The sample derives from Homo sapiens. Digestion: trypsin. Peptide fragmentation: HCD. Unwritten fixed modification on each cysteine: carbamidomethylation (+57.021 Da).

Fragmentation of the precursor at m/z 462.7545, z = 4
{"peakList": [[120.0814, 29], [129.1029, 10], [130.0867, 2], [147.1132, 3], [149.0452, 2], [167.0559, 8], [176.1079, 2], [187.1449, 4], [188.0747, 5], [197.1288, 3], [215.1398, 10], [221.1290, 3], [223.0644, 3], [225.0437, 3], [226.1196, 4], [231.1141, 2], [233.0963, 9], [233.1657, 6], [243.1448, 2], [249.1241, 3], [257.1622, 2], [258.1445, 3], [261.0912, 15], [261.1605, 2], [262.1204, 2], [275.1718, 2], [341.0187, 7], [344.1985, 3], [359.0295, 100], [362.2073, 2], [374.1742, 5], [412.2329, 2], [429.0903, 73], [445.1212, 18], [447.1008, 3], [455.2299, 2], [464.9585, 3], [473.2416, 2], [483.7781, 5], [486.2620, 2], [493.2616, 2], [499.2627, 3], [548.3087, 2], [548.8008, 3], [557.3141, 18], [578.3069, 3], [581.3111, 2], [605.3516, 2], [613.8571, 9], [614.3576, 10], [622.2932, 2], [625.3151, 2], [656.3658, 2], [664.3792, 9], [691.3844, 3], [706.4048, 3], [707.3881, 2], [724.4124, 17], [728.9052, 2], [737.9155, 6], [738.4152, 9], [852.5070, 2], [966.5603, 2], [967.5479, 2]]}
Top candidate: MEIFTLFNKPKSHQK
Reliability: 0.99
Alternatives: none found
Modified residues: none
Elemental formula: C85H134N22O22S
Calculated mass: 1846.9764 Da
Share of listed intensity explained: 40%
Bond coverage: 12 of 14
Protein: Raftlin (RFTN1, Q14699)
Residues: 277-291
Organism: Homo sapiens
Neutral mass: 1846.989 Da
Order taken from the database: M1-E2, P10-K11
Fragment assignments: y1 (147.1132), y2 (275.1718), y3 (412.2329), y4 (499.2627), y6 (724.4124), y7 (852.5070), y8 (966.5603), y8^2+ (483.7781), y9^2+ (557.3141), y10^2+ (613.8571), y11^2+ (664.3792), y12^2+ (737.9155), b2 (261.0912), b3 (374.1742), b5 (622.2932), y1-H2O (129.1029), y1-NH3 (130.0867), y2-H2O (257.1622), y2-NH3 (258.1445), y6-H2O (706.4048), y6-NH3 (707.3881), y9-H2O^2+ (548.3087), y9-NH3^2+ (548.8008), y12-H2O^2+ (728.9052), a2 (233.0963), int(IFT-H2O) (344.1985), int(IFT) (362.2073), int(PKSHQ) (578.3069), imm. F (120.0814), y10^2+ iso1 (614.3576), y12^2+ iso1 (738.4152)